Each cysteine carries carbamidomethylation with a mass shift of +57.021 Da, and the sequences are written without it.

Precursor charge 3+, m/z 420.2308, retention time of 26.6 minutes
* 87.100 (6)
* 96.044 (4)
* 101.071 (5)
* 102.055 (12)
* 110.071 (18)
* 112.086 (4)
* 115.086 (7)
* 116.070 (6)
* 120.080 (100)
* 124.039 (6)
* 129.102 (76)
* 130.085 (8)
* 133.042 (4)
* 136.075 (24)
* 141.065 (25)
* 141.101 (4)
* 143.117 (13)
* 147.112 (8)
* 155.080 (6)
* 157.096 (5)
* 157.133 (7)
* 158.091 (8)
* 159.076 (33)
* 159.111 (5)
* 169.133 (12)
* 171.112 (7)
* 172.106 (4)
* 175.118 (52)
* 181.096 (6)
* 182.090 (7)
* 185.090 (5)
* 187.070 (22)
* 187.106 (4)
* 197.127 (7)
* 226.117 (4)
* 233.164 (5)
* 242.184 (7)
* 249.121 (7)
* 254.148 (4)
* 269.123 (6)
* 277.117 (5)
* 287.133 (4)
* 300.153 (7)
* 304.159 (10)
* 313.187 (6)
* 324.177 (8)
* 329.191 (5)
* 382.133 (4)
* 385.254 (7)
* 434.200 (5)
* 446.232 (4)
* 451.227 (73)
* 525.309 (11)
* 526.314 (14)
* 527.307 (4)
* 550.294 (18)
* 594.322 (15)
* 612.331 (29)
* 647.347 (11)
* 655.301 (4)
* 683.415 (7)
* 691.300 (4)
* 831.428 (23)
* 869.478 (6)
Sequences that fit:
1. GELKPSPVFER (0.99)
Mods: none | Elemental formula: C57H91N15O17 | Theoretical neutral mass: 1257.6717 Da | Mass error: -0.9 ppm | Bond coverage: 8 of 10 | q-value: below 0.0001 | Taxon: Phaeodactylum tricornutum
Peak assignments: 102.055: Imm-E, 112.086: Imm-R-NH3, 120.080: Imm-F, 157.096: internal-PS-CO, 158.091: y1-NH3, 159.076: a2, 169.133: internal-PV-CO, 175.118: y1, 185.090: internal-PS, 187.070: b2, 197.127: internal-PV, 226.117: y3++, 242.184: internal-LK, 249.121: internal-FE-CO, 254.148: b5-H2O++, 277.117: internal-FE, 287.133: y2-NH3, 300.153: b3, 304.159: y2, 313.187: internal-KPS, 324.177: y5++, 434.200: y3-NH3, 451.227: y3, 550.294: y4, 594.322: b6-H2O, 612.331: b6, 647.347: y5, 831.428: y7

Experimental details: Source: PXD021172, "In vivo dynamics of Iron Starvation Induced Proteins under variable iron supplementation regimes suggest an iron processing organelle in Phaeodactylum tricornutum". The sample is from Phaeodactylum tricornutum. Sample conditions: material: cells. Cleaved with trypsin. Measurements were performed with Q Exactive Plus as the instrument.